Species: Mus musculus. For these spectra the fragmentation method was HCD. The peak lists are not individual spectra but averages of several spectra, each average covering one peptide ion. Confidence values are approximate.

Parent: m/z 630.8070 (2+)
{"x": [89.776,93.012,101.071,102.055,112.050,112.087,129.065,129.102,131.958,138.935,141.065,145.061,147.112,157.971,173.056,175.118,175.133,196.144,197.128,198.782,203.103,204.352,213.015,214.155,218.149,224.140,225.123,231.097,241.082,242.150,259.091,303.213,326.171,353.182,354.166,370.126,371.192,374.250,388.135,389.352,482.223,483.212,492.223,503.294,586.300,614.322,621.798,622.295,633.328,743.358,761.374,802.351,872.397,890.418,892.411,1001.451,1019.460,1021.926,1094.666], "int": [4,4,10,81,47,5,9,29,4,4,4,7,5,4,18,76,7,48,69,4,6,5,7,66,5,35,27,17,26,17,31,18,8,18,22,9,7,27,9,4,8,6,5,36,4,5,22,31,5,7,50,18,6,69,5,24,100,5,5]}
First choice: QLEEEEEAKR 99%
PTMs: none
Formula: C51H85N15O22
Backbone bonds with an ion: 7 of 9
Organism: Mus musculus
Order taken from the database: Q1-L2
What each peak is: 101.071 [a1], 102.055 [imm E], 112.087 [imm R-NH3], 175.118 [y1], 214.155 [a2], 224.140 [b2-H2O], 225.123 [b2-NH3], 231.097 [internal EE-CO], 241.082 [internal EE-H2O], 242.150 [b2], 259.091 [internal EE], 303.213 [y2], 353.182 [b3-H2O], 354.166 [b3-NH3], 370.126 [internal EEE-H2O], 371.192 [b3], 374.250 [y3], 388.135 [internal EEE], 482.223 [b4-H2O], 483.212 [b4-NH3], 503.294 [y4], 614.322 [y5-H2O], 621.798 [prec-H2O^2+], 622.295 [prec-NH3^2+], 743.358 [y6-H2O], 761.374 [y6], 890.418 [y7], 1001.451 [y8-H2O], 1019.460 [y8]